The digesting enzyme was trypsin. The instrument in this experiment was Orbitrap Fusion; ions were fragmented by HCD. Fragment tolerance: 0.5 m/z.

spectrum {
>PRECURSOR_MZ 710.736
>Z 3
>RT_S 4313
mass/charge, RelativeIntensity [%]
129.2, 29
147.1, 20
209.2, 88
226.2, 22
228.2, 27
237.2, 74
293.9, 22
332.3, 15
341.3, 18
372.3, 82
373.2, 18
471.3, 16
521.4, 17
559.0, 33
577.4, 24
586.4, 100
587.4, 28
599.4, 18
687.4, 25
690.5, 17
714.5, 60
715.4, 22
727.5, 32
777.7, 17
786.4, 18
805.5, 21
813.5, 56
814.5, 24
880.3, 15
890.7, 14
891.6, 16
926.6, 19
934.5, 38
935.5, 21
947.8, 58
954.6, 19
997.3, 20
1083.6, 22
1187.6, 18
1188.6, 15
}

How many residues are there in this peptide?
Residue count: 18.

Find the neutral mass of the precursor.
Taking the proton mass 1.00728 off the m/z and then multiplying by 3 gives 2129.186 Da.

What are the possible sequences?
#1 HVLNLLDEIENIKQVPQK, confident

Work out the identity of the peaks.
a2	209.2
y3	372.3
b2	237.2
y16^2+	947.8
b8	934.5
y6	727.5
y1-H2O	129.2
b5	577.4
y9	1083.6
b8 isotope	935.5
b7	805.5
y1	147.1
y17^2+	997.3
y8	954.6
y5	599.4
y3 isotope	373.2
b6	690.5
y13^2+	777.7
y4	471.3
b3-H2O	332.3
b15^2+	880.3

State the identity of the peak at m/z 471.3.
The ion y4 gives the peak at m/z 471.3; it corresponds to the last 4 residues (VPQK), charge 1+.

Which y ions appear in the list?
y1, y3, y4, y5, y6, y8, y9, y13, y16 and y17.

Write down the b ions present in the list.
b2, b5, b6, b7, b8 and b15.